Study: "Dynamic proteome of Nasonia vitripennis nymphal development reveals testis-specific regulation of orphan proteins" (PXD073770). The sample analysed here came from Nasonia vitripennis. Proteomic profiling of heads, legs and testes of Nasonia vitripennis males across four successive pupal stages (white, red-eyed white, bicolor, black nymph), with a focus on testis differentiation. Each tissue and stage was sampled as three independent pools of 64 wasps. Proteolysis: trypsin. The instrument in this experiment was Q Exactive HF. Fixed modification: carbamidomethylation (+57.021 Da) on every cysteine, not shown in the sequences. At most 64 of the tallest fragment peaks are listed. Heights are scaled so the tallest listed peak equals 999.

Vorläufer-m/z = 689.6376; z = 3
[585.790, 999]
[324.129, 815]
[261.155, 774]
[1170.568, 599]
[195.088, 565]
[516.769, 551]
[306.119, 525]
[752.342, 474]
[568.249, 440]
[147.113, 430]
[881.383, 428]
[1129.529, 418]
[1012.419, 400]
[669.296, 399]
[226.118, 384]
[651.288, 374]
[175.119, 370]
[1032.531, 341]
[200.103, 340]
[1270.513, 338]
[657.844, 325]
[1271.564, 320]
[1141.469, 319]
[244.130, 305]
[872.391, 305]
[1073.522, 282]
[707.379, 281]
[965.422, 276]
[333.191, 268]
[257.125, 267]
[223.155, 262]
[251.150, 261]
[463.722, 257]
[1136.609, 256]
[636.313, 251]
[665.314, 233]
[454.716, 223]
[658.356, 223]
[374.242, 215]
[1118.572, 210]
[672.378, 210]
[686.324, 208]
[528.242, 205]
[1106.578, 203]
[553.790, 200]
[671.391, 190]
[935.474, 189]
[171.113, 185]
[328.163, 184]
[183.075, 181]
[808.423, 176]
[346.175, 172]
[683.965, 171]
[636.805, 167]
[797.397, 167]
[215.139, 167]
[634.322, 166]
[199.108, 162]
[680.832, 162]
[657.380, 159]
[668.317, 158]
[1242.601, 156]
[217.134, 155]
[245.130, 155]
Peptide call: HGEPFTKEEMESCMINK
Posterior probability: 0.99
Close rivals: none
Calculated mass: 2065.8907 Da
Mass error: +0.1 ppm
Matched intensity: 48%
Protein match: (S)-3-amino-2-methylpropionate transaminase (A0A7M7LMN5)
Measured neutral mass: 2065.891 Da
Order not fixed by the main ion series: P4-F5, C13-M14
Marked peaks: 147.113 y1, 261.155 y2, 374.242 y3, 665.314 y5, 752.342 y6, 881.383 y7, 1012.419 y8, 1141.469 y9, 1270.513 y10, 872.391 y14++, 965.422 y16++, 195.088 b2, 324.129 b3, 568.249 b5, 669.296 b6, 797.397 b7, 463.722 b8++, 528.242 b9++, 244.130 y2-NH3, 306.119 b3-H2O, 651.288 b6-H2O, 454.716 b8-H2O++, 683.965 precursor-NH3+++, 217.134 internal-PF-CO, 245.130 internal-PF, 328.163 internal-PFT-H2O, 346.175 internal-PFT